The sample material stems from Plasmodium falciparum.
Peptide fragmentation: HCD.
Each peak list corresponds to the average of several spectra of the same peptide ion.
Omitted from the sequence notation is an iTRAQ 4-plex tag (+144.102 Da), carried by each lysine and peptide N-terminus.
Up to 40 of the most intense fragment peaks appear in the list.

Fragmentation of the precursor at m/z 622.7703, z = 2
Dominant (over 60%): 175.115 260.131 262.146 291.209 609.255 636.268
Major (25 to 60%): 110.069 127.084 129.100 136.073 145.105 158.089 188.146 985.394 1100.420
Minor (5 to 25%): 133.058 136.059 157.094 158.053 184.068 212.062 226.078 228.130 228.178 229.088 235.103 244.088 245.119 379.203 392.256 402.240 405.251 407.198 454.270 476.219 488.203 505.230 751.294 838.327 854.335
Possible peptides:
- DFSDMNESR [very high, 99%]
PTMs: only the fixed ones
Fragment assignments: 175.12 y1 | 262.15 y2 | 505.23 y4 | 636.27 y5 | 751.29 y6 | 838.33 y7 | 985.39 y8 | 260.13 b1 | 407.20 b2 | 609.26 b4 | 854.34 b6 | 158.09 y1-NH3 | 245.12 y2-NH3 | 488.20 y4-NH3 | 476.22 b3-H2O | 379.20 a2 | 226.08 int(NE-H2O) | 235.10 int(FS) | 244.09 int(NE) | 145.11 intact tag